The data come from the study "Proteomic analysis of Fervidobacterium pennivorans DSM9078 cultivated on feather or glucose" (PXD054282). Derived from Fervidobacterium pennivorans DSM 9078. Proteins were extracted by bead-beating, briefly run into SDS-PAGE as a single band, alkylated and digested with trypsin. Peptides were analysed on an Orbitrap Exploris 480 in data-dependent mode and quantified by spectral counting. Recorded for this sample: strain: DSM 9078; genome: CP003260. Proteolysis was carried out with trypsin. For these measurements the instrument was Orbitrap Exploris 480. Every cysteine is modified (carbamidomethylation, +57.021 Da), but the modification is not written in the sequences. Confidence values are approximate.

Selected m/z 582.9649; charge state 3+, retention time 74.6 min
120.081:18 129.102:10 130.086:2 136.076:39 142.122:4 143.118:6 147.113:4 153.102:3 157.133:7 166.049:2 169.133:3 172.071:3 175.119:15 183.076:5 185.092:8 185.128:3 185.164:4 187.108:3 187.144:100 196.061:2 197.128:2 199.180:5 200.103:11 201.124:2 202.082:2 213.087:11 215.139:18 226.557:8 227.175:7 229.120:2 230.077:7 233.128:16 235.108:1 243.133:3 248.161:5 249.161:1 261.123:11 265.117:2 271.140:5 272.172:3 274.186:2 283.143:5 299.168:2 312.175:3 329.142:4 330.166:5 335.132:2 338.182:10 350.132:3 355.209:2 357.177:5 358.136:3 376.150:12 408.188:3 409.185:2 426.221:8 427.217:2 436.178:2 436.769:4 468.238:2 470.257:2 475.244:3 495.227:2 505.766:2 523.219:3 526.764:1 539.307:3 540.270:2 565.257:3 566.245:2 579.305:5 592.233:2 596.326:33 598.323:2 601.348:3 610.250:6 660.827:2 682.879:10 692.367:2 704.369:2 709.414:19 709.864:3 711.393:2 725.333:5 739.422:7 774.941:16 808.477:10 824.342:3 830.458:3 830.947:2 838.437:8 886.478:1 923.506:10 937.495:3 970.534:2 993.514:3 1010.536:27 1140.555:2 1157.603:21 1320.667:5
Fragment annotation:
- y1 +R, 175.119
- y2 +H, 312.175
- y3 +N, 426.221
- y4 +I, 539.307
- y5 +G, 596.326
- y6 +I, 709.414
- y6++, 355.209
- y7 +V, 808.477
- y8 +D, 923.506
- y9 +S, 1010.536
- y9++, 505.766
- y10 +F, 1157.603
- y10++, 579.305
- y11 +Y, 1320.667
- b2 +TI, 215.139
- b3 +D, 330.166
- b4 +P, 427.217
- y9-NH3, 993.514
- b2-H2O, 197.128
- a2, 187.144
- internal-DP-CO, 185.092
- internal-ID-CO, 201.124
- internal-DP, 213.087
- internal-ID, 229.120
- internal-PY-CO, 233.128
- internal-FS, 235.108
- internal-PY, 261.123
- internal-FSD, 350.132
- internal-DPY, 376.150
- internal-PYF, 408.188
- internal-PYFS, 495.227
- internal-DPYF, 523.219
- internal-PYFSD, 610.250
- Imm-F, 120.081
- Imm-Y, 136.076
ID: TIDPYFSDVIGINHR
Assignment confidence: confident, 99%
Modified residues: none
Elemental formula: C79H119N21O24
Calculated monoisotopic mass: 1745.8737 Da
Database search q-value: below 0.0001
Specificity: one end was not made by the enzyme